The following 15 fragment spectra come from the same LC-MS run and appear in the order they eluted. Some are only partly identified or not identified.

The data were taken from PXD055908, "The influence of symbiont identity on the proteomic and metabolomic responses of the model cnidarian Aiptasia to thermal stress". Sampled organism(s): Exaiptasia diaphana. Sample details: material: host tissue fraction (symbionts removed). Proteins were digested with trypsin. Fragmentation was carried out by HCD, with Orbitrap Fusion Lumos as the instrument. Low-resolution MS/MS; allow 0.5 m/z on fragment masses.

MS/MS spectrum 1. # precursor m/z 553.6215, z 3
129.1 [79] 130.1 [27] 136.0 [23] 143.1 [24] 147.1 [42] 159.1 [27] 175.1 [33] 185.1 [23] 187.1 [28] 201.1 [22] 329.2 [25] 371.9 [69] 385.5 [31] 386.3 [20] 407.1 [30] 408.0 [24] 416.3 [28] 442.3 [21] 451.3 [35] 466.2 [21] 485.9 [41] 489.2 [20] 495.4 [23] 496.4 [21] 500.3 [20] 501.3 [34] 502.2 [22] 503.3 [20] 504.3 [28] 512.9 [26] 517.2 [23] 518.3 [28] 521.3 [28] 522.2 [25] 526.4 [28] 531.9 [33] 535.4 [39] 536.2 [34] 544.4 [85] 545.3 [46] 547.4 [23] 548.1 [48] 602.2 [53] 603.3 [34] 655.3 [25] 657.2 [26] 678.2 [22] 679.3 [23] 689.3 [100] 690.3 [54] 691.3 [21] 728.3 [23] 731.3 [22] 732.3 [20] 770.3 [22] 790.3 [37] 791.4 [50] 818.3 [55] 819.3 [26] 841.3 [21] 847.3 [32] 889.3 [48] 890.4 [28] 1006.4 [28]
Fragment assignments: {"175.1": "y1 +R", "416.3": "y3 +LQ", "602.2": "y5 +GE", "689.3": "y6 +S", "818.3": "y7 +E", "889.3": "y8 +A", "143.1": "b2^2 +KR", "657.2": "b5 +DE(+57.02)A", "329.2": "b5^2", "770.3": "b6 +L", "841.3": "b7 +A", "485.9": "b8^2 +E", "690.3": "y6 iso1", "819.3": "y7 iso1", "890.4": "y8 iso1"}
Candidate: KRDE(+57.02)ALAESGELQR
Assignment confidence: possible
Other contenders: KRD(+57.02)EALAESGELQR (unlikely)
Same sequence; the site is what is uncertain.
Observed mass: 1657.843 Da

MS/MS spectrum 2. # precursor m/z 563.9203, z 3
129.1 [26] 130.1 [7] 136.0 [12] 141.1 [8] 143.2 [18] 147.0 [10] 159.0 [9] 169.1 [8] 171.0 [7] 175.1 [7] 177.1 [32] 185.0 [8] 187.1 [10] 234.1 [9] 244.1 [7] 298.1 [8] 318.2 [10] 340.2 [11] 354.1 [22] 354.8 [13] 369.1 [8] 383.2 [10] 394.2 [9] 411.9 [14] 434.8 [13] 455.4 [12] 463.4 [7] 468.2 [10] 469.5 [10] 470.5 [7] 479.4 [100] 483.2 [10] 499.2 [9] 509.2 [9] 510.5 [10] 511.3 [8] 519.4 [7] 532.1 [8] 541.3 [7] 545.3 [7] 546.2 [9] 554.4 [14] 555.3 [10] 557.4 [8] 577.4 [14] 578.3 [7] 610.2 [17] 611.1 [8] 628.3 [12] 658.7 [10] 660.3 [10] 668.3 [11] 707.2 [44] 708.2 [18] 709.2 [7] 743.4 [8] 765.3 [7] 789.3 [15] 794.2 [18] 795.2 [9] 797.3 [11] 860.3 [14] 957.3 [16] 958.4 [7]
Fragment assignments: {"147.0": "y1 +K", "234.1": "y2 +S", "394.2": "y3 +C(+57.02)", "509.2": "y4 +D", "610.2": "y5 +T", "707.2": "y6 +P", "354.1": "y6^2", "794.2": "y7 +S", "743.4": "y13^2", "668.3": "b5", "797.3": "b6 +E", "129.1": "y1-18", "177.1": "a1", "340.2": "a2", "483.2": "b8-18^2 or b3", "136.0": "imm. Y", "708.2": "y6 iso1", "795.2": "y7 iso1"}
Candidate: (+57.02)-FYDKGEVSPTDC(+57.02)SK
Assignment confidence: likely
Other contenders: n/a
Observed mass: 1688.739 Da

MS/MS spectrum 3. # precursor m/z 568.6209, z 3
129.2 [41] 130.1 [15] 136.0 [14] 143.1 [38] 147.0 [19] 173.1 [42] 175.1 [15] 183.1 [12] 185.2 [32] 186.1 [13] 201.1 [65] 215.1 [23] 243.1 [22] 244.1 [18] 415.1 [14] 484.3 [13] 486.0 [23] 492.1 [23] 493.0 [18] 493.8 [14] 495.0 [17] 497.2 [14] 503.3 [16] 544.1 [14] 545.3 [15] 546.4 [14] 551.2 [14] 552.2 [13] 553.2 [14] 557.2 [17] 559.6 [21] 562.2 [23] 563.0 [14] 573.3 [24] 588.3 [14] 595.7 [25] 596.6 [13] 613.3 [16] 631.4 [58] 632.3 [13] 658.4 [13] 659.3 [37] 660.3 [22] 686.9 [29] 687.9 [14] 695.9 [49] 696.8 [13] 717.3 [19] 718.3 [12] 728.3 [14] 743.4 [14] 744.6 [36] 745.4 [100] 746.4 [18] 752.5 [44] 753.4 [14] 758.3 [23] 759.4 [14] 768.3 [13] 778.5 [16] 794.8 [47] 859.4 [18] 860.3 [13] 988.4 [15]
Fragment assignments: {"147.0": "y1 +K", "588.3": "y4 +D(+57.02)LR", "659.3": "y5 +A", "758.3": "y6 +V", "859.4": "y7 +T", "988.4": "y8 +E", "495.0": "y8^2", "595.7": "y10^2 +SD", "631.4": "y11^2 +A", "695.9": "y12^2 +E", "752.5": "y13^2 +L", "201.1": "b2 +AE", "129.2": "y1-18", "183.1": "b2-18", "173.1": "a2", "759.4": "y6 iso1"}
Candidate: AELEASDETVAD(+57.02)LRK
Assignment confidence: likely
Other contenders: n/a
Observed mass: 1702.841 Da

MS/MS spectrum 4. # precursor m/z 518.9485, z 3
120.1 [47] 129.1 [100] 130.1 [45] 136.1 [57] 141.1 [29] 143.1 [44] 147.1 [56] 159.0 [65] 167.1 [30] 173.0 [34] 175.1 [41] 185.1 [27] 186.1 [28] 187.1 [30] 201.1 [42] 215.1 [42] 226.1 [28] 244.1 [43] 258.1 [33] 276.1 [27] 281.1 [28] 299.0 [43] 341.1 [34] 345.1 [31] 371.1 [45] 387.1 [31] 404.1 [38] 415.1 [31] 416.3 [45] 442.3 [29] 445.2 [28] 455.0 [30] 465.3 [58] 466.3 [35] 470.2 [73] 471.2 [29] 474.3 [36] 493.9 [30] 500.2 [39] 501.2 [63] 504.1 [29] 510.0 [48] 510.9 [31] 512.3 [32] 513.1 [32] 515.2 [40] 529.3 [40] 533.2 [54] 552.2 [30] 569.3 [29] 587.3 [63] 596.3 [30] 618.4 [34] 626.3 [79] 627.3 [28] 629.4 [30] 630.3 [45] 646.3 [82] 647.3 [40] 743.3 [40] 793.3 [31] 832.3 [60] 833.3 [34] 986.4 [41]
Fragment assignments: {"147.1": "y1 +K", "276.1": "y2 +E", "404.1": "y3 +Q", "533.2": "y4 +E", "646.3": "y5 +I", "832.3": "y6 +W", "465.3": "y7^2 +P", "986.4": "y8 +G", "493.9": "y8^2", "186.1": "b1 +(+57.02)-K", "371.1": "b3 +AN", "470.2": "b4 +V", "569.3": "b5 +V", "626.3": "b6 +G", "455.0": "b8^2 +PW", "442.3": "a4", "129.1": "b2^2 or y1-18", "159.0": "imm. W", "471.2": "b4 iso1", "627.3": "b6 iso1", "647.3": "y5 iso1", "833.3": "y6 iso1"}
Candidate: (+57.02)-KANVVGPWIEQEK
Assignment confidence: possible
Other contenders: n/a
Observed mass: 1553.824 Da

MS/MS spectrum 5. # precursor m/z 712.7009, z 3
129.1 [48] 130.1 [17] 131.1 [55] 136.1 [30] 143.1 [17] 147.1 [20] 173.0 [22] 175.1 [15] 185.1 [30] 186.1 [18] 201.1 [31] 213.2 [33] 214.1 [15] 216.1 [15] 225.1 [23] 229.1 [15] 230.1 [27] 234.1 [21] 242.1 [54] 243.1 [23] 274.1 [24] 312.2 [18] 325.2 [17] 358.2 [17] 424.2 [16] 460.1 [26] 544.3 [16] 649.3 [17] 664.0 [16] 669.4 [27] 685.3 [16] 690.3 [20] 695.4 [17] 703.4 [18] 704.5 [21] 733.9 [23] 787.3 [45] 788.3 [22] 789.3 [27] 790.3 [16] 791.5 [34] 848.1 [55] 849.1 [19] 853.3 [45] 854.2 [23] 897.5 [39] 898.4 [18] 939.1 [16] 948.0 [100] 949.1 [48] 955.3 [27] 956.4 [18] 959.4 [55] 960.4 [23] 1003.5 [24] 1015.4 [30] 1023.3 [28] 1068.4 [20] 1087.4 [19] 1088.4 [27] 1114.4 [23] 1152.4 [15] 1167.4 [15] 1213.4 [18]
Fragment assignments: {"147.1": "y1 +K", "234.1": "y2 +S", "690.3": "y6", "787.3": "y7 +P", "959.4": "y8 +D(+57.02)", "1087.4": "y9 +K", "544.3": "y9^2", "669.4": "y11^2 +SY", "733.9": "y12^2 +E", "791.5": "y13^2 +D", "848.1": "y14^2 +L", "897.5": "y15^2 +V", "948.0": "y16^2 +T", "242.1": "b2 +LQ", "129.1": "y1-18", "216.1": "y2-18", "225.1": "b2-17", "424.2": "b4-18", "136.1": "imm. Y", "788.3": "y7 iso1", "960.4": "y8 iso1"}
Candidate: LQTVLDESYKD(+57.02)PTNLQSK
Assignment confidence: probable
Other contenders: n/a
Molecular formula: C92H150N24O34; Share of listed intensity explained: 42%; Bonds covered: 12 of 17; Observed mass: 2135.081 Da; Stretches of unproven order: L1-Q2, S8-Y9, T13-Q16

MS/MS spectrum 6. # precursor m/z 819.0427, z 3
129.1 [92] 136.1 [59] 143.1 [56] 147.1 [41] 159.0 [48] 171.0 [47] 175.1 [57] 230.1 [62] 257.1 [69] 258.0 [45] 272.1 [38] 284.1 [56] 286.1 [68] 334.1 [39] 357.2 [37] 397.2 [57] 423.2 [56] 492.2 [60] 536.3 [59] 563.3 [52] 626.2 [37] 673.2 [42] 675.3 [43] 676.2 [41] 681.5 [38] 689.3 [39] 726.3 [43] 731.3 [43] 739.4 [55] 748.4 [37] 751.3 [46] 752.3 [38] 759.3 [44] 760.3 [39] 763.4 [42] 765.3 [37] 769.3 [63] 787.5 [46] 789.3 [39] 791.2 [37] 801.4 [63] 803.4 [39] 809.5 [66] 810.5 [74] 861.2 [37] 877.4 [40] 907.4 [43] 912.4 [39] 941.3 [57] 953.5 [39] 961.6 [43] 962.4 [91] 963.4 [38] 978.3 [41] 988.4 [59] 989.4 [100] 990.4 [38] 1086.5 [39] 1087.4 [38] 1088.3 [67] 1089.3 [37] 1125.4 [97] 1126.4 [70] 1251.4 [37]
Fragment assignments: {"175.1": "y1 +R", "769.3": "y7", "941.3": "y9 +GD", "1125.4": "y11 +PS", "563.3": "y11^2", "334.1": "b2 +(+57.02)-M(+15.99)E", "789.3": "b6", "1088.3": "b8 +WL", "912.4": "b15^2", "159.0": "imm. W", "1089.3": "b8 iso1", "1126.4": "y11 iso1"}
Candidate: (+57.02)-M(+15.99)EQAQQWLQNPSGDHTGIGER
Assignment confidence: unlikely
Other contenders: M(+15.99)E(+57.02)QAQQWLQNPSGDHTGIGER (unlikely)
Same sequence; the site is what is uncertain.
Observed mass: 2454.106 Da

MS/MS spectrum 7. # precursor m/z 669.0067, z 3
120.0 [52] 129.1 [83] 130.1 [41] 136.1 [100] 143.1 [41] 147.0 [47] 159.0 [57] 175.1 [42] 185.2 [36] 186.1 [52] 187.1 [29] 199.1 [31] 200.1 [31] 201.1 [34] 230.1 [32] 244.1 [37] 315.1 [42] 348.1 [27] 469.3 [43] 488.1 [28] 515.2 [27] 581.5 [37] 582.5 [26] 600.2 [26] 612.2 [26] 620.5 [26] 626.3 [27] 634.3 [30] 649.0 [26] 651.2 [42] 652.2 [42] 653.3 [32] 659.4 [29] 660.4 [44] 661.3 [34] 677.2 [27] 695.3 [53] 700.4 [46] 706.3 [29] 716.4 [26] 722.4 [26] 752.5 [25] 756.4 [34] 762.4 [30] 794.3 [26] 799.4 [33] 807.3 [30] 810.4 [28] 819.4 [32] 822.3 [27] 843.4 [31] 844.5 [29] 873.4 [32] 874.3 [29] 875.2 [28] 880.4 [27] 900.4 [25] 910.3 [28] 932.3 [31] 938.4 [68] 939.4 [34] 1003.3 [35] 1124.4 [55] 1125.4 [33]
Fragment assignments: nothing assigned
Candidate: no confident match
Observed mass: 2003.998 Da

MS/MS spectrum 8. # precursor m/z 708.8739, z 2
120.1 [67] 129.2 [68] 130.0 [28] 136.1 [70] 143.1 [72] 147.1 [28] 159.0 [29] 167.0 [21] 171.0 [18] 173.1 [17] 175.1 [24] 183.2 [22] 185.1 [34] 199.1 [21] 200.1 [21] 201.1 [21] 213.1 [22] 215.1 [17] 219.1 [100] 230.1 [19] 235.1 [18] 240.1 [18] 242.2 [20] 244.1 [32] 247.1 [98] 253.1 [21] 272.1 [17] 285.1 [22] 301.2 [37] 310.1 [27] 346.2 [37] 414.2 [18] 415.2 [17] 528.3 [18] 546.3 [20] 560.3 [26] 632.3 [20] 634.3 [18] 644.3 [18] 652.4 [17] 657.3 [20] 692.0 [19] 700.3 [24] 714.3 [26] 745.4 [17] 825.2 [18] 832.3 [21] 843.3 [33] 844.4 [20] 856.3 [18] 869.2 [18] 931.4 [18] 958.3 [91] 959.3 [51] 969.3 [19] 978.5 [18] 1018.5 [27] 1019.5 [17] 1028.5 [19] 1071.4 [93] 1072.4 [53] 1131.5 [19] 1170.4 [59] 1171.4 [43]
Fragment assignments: {"147.1": "y1 +K", "244.1": "y2 +P", "301.2": "y3 +G", "414.2": "y4 +L", "528.3": "y5 +N", "657.3": "y6 +E", "843.3": "y7 +E(+57.02)", "958.3": "y8 +D", "1071.4": "y9 +L", "1170.4": "y10 +V", "247.1": "b2 +FV", "346.2": "b3 +V", "219.1": "a2", "546.3": "a5", "844.4": "y7 iso1", "959.3": "y8 iso1", "1072.4": "y9 iso1", "1171.4": "y10 iso1"}
Candidate: FVVLDE(+57.02)ENLGPK
Assignment confidence: possible
Other contenders: FVVLDEE(+57.02)NLGPK (unlikely)
Same sequence; the site is what is uncertain.
Observed mass: 1415.733 Da

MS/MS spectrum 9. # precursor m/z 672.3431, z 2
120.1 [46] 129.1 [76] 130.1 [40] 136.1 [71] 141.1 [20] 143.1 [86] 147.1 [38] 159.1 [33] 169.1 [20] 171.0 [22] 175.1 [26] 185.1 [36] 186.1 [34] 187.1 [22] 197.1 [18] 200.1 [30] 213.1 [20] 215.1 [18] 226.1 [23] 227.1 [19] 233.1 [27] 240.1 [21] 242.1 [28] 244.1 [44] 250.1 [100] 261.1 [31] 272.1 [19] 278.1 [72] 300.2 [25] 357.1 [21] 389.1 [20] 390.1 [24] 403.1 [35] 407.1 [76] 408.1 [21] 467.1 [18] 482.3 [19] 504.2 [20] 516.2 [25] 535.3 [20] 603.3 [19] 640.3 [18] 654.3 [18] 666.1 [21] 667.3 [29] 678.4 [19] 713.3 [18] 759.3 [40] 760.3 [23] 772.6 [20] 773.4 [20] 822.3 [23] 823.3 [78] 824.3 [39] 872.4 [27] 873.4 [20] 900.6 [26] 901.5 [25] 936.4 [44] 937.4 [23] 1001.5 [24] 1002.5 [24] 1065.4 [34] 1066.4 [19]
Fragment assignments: {"147.1": "y1 +K", "244.1": "y2 +P", "357.1": "y3 +L", "504.2": "y4 +M(+15.99)", "667.3": "y5 +Y", "823.3": "y7 +GV", "936.4": "y8 +I", "1065.4": "y9 +E", "278.1": "b2 +NY", "407.1": "b3 +E", "226.1": "y2-18", "261.1": "b2-17", "389.1": "b3-18", "390.1": "b3-17", "822.3": "b7-17", "250.1": "a2", "136.1": "imm. Y", "408.1": "b3 iso1", "824.3": "y7 iso1", "937.4": "y8 iso1", "1066.4": "y9 iso1"}
Candidate: NYEIGVYM(+15.99)LPK via the M+1 peak
Assignment confidence: confident
Other contenders: n/a
Molecular formula: C62H95N13O18S; Share of listed intensity explained: 42%; Bonds covered: 8 of 10; Observed mass: 1342.672 Da (M+1 peak); Stretches of unproven order: N1-Y2, G5-V6

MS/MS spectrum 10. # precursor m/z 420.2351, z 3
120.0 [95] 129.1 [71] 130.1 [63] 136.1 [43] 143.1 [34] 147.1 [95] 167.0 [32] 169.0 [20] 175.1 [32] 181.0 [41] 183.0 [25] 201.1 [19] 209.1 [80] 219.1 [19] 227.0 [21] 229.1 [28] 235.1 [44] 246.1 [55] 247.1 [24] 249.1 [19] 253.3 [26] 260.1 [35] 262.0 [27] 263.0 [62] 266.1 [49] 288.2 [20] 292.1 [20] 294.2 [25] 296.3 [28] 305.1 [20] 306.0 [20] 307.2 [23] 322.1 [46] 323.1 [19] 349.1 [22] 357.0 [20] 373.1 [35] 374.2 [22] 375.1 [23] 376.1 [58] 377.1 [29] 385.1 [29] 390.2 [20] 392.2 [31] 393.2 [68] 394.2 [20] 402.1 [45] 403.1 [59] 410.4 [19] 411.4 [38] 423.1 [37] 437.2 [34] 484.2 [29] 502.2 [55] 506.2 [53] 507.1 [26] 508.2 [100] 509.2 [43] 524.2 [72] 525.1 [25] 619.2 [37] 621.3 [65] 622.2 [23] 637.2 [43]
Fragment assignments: {"147.1": "y1 +K", "246.1": "y2 +V", "393.2": "y3 +F", "508.2": "y4 +D", "621.3": "y5 +I", "411.4": "y7^2 +SL", "209.1": "b2 +AH", "322.1": "b3 +L", "437.2": "b4 +D", "219.1": "b4^2", "524.2": "b5 +S", "637.2": "b6 +L", "129.1": "y1-18", "229.1": "y2-17", "375.1": "y3-18", "181.0": "a2", "294.2": "a3", "120.0": "imm. F", "394.2": "y3 iso1", "509.2": "y4 iso1", "622.2": "y5 iso1"}
Candidate: AHLDSLIDFVK via the M+1 peak
Assignment confidence: confident
Other contenders: n/a
Molecular formula: C58H92N14O17; Share of listed intensity explained: 44%; Bonds covered: 9 of 10; Observed mass: 1257.683 Da (M+1 peak); Stretches of unproven order: A1-H2

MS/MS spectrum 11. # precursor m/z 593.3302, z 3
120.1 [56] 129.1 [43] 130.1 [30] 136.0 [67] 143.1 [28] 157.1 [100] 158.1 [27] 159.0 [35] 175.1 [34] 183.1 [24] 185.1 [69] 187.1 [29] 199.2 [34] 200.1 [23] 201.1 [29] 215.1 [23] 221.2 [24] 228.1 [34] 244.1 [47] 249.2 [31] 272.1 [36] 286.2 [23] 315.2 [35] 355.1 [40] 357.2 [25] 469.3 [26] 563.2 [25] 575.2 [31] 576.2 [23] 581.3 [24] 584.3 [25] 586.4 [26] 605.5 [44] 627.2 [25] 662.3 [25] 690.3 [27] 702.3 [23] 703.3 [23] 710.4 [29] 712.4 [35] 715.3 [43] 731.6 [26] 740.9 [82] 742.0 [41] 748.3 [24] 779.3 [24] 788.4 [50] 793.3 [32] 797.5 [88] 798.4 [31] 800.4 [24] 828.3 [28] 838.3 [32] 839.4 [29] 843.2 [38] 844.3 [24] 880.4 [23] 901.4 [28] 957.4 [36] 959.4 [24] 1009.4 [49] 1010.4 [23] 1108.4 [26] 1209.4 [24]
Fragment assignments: {"175.1": "y1 +R", "581.3": "y4 +YKD", "880.4": "y6 +E(+57.02)I", "1009.4": "y7 +E", "1108.4": "y8 +V", "1209.4": "y9 +T", "605.5": "y9^2", "662.3": "y10^2 +L", "712.4": "y11^2 +T", "740.9": "y12^2 +G", "797.5": "y13^2 +L", "185.1": "b2 +AI", "355.1": "b4 +LG", "563.2": "y4-18", "157.1": "a2 or y1-18", "136.0": "imm. Y", "1010.4": "y7 iso1"}
Candidate: AILGTLTVEE(+57.02)IYKDR
Assignment confidence: possible
Other contenders: AILGTLTVE(+57.02)EIYKDR (unlikely)
Same sequence; the site is what is uncertain.
Observed mass: 1776.969 Da

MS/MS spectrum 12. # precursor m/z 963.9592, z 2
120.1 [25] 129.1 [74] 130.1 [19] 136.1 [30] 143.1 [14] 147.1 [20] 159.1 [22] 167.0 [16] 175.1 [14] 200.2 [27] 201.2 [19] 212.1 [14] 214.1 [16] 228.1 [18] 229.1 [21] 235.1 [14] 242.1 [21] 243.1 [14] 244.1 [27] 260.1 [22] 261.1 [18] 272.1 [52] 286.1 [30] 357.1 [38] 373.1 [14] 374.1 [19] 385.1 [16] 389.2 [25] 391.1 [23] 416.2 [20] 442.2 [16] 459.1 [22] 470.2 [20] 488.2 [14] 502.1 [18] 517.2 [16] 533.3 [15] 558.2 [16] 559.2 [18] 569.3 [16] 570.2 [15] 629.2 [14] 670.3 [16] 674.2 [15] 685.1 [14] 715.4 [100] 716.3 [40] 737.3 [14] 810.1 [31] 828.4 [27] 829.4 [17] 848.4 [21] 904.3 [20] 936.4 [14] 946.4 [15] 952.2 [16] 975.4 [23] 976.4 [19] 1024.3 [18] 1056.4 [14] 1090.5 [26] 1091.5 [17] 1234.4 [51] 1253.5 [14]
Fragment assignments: {"147.1": "y1 +K", "416.2": "y4 +GIV", "517.2": "y5 +T", "715.4": "y7 +PT", "828.4": "y8 +L", "975.4": "y9 +F", "1090.5": "y10 +D", "1253.5": "y11 +Y", "260.1": "b2 +(+57.02)-SD", "374.1": "b3 +N", "502.1": "b4 +Q", "559.2": "b5 +G", "674.2": "b6 +D", "952.2": "b8 +YD", "129.1": "y1-18", "228.1": "y2-18", "229.1": "y2-17", "242.1": "b2-18", "357.1": "b3-17", "120.1": "imm. F", "136.1": "imm. Y", "716.3": "y7 iso1", "829.4": "y8 iso1", "1091.5": "y10 iso1"}
Candidate: (+57.02)-SDNQGDYDFLPTTGIVK
Assignment confidence: likely
Other contenders: SD(+57.02)NQGDYDFLPTTGIVK (unlikely)
Same sequence; the site is what is uncertain.
Observed mass: 1925.904 Da

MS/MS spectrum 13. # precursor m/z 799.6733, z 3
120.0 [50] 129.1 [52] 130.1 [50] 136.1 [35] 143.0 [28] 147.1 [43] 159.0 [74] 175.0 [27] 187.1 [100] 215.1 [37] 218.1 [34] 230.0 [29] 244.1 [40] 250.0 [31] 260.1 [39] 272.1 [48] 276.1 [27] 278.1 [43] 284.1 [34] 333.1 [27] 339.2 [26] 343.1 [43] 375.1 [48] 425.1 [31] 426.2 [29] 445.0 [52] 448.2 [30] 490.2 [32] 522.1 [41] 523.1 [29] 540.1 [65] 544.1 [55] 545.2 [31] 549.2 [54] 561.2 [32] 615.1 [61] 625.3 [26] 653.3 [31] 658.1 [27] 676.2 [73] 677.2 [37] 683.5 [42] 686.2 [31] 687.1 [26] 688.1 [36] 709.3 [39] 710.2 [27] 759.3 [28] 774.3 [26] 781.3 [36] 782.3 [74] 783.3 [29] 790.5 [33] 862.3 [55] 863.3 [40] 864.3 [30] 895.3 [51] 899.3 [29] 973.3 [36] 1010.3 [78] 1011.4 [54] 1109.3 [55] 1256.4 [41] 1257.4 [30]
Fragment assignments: {"147.1": "y1 +K", "218.1": "y2 +A", "333.1": "y3 +D", "448.2": "y4 +D", "561.2": "y5 +L", "676.2": "y6 +D", "862.3": "y7 +W", "187.1": "b2 +EG", "759.3": "b7", "129.1": "y1-18", "658.1": "y6-18", "339.2": "b4-18", "899.3": "b9-18", "272.1": "a3", "159.0": "imm. W", "677.2": "y6 iso1"}
Candidate: EGLGESWGTVC(+57.02)DDQWDLDDAK via the M+1 peak
Assignment confidence: confident
Other contenders: n/a
Molecular formula: C101H146N26O40S; Share of listed intensity explained: 27%; Bonds covered: 9 of 20; Observed mass: 2395.998 Da (M+1 peak); Stretches of unproven order: E1-G2, L3-W7, G8-Q14

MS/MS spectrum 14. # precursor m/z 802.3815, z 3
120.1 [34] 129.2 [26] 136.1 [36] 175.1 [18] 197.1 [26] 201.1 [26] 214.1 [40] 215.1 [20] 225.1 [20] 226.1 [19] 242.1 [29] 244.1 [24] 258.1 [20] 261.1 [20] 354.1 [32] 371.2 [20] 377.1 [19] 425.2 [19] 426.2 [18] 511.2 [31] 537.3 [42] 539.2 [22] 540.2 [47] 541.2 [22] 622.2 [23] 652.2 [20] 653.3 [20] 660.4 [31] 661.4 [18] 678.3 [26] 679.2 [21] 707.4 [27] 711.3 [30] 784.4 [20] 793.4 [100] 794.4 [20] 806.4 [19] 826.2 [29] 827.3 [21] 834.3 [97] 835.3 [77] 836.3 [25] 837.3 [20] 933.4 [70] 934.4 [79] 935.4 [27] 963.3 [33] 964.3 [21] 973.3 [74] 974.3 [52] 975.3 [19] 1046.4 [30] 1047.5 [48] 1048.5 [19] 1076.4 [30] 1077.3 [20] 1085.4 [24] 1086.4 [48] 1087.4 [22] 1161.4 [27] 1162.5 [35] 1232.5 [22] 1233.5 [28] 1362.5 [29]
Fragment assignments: {"261.1": "y2 +NK", "511.2": "y4 +SY", "711.3": "y6 +SI", "826.2": "y7 +D", "973.3": "y8 +F", "1086.4": "y9 +I", "1046.4": "y17^2", "622.2": "b5", "834.3": "b7 +PD", "963.3": "b8 +E", "1076.4": "b9 +I", "539.2": "b9^2", "660.4": "b11^2 +NE", "244.1": "y2-17", "120.1": "imm. F", "136.1": "imm. Y", "964.3": "b8 iso1", "974.3": "y8 iso1", "1077.3": "b9 iso1", "1087.4": "y9 iso1"}
Candidate: VDVNH(+57.02)PDEINEIFDSISYNK
Assignment confidence: possible
Other contenders: (+57.02)-VDVNHPDEINEIFDSISYNK (unlikely)
Same sequence; the site is what is uncertain.
Observed mass: 2404.123 Da

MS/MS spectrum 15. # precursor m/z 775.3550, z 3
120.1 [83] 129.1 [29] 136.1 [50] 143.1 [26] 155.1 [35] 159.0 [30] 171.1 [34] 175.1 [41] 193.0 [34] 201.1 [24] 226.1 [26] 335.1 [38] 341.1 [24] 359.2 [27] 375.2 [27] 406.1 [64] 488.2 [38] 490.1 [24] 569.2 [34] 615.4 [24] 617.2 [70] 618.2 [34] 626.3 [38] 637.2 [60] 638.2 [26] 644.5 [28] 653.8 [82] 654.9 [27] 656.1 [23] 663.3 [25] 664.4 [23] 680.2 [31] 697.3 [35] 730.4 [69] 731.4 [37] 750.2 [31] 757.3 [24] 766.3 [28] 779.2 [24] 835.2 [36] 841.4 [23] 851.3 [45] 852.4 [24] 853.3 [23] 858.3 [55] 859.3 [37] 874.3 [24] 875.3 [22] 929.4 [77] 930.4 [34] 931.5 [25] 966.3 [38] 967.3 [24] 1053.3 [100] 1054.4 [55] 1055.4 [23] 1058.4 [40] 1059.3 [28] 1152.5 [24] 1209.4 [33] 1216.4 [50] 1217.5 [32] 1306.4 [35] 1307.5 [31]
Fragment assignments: {"175.1": "y1 +R", "375.2": "y3 +AE", "490.1": "y4 +D", "637.2": "y5 +F", "750.2": "y6 +I", "851.3": "y7 +T", "966.3": "y8 +D", "1053.3": "y9 +S", "1152.5": "y10 +V", "1209.4": "y11 +G", "1306.4": "y12 +P", "653.8": "y12^2", "335.1": "b2 +(+57.02)-YN", "406.1": "b3 +A", "569.2": "b4 +Y", "626.3": "b5 +G", "697.3": "b6 +A", "766.3": "b7-18", "193.0": "a1", "680.2": "b13^2 or b6-17", "120.1": "imm. F", "136.1": "imm. Y", "638.2": "y5 iso1", "852.4": "y7 iso1", "967.3": "y8 iso1", "1054.4": "y9 iso1", "1307.5": "y12 iso1"}
Candidate: (+57.02)-YNAYGASSFPGVSDTIFDAER
Assignment confidence: likely
Other contenders: n/a
Observed mass: 2323.043 Da